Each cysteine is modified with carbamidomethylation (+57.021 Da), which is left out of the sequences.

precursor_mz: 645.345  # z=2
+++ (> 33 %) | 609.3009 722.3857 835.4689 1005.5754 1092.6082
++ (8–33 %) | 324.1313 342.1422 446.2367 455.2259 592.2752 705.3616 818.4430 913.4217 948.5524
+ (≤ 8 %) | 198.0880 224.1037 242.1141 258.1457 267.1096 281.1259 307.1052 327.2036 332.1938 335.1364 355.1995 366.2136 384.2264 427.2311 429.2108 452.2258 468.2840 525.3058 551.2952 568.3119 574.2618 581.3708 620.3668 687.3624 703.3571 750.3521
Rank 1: [+43.0058]-GPSGLLLYNGQK, 85%
Mods: carbamylation on the N-terminus | Elemental formula: C57H92N16O18 | Theoretical neutral mass: 1288.6776 Da | Explained intensity: 90% | Bonds covered: 8 of 11 | Source protein: Agrin (AGRN, O00468) | Residues: 1672-1683 | Organism: Homo sapiens
Ions assigned: 835.4689 -> y7+; 722.3857 -> y6+; 1092.6082 -> y10+; 1005.5754 -> y9+; 609.3009 -> y5+; 948.5524 -> y8+; 324.1313 -> b4-H2O+; 446.2367 -> y4+; 455.2259 -> b5+; 818.4430 -> y7-NH3+; 342.1422 -> b4+; 705.3616 -> y6-NH3+; 592.2752 -> y5-NH3+; 332.1938 -> y3+; 267.1096 -> b3-H2O+; 568.3119 -> b6+; 429.2108 -> y4-NH3+; 468.2840 -> internal-PSGLL; 355.1995 -> internal-PSGL; 242.1141 -> internal-PSG; 427.2311 -> a5+; 224.1037 -> internal-PSG-H2O; 581.3708 -> internal-PSGLLL; 258.1457 -> y2-NH3+; 198.0880 -> b2+; 335.1364 -> internal-YNG

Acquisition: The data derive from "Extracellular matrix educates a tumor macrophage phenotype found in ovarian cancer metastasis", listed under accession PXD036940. Sample organism: Homo sapiens. Conditions of this sample: clinical group: ovarian cancer metastasis; extract: ECM enrichment, urea solubilization, trypsin digest. Protease for the digest: trypsin. The instrument in this experiment was Q Exactive.